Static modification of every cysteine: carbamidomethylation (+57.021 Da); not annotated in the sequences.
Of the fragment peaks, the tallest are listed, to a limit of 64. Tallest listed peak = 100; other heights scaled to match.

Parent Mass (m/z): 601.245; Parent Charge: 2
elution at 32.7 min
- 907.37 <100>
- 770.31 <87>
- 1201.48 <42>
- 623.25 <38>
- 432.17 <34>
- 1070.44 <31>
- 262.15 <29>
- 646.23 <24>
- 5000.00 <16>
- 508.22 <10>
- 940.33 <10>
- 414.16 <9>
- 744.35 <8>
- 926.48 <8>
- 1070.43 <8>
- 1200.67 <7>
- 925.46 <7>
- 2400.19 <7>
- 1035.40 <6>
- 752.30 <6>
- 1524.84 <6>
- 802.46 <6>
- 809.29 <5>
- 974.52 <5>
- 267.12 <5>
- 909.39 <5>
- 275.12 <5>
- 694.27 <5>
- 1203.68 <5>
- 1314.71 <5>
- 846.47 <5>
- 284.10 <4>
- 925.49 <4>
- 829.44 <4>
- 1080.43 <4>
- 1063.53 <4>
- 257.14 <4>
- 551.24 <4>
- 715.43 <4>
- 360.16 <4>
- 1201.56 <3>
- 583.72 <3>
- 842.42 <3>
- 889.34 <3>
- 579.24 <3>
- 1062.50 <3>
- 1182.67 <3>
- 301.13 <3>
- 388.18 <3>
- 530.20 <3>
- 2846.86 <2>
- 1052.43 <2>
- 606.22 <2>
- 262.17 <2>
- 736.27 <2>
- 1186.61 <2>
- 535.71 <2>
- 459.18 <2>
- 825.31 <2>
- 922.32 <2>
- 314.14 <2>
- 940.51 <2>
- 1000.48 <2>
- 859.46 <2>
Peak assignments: 262.15 y2, 267.12 a2, 414.16 b3-H2O, 432.17 b3, 508.22 y4, 551.24 a4, 579.24 b4, 606.22 y5-NH3, 623.25 y5, 694.27 b5, 752.30 y6-H2O, 770.31 y6, 825.31 b6, 907.37 y7, 922.32 b7-H2O, 940.33 b7, 1201.48 p
Possible peptides:
#1 M[Oxidation]FHFDMDSR: 0.99
PTMs: oxidation on M1
Molecular formula: C51H72N14O16S2
Monoisotopic mass: 1200.4692 Da
Matched intensity: 61%
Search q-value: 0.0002
Neutral mass: 1200.475 Da
Residues whose order the peaks leave open: M1-F2, S8-R9

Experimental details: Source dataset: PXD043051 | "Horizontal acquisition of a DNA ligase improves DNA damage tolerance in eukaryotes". Material from Adineta vaga was analysed. Recorded for this sample: material: whole animal soluble protein extract. Digested with trypsin. Instrument used: timsTOF Pro.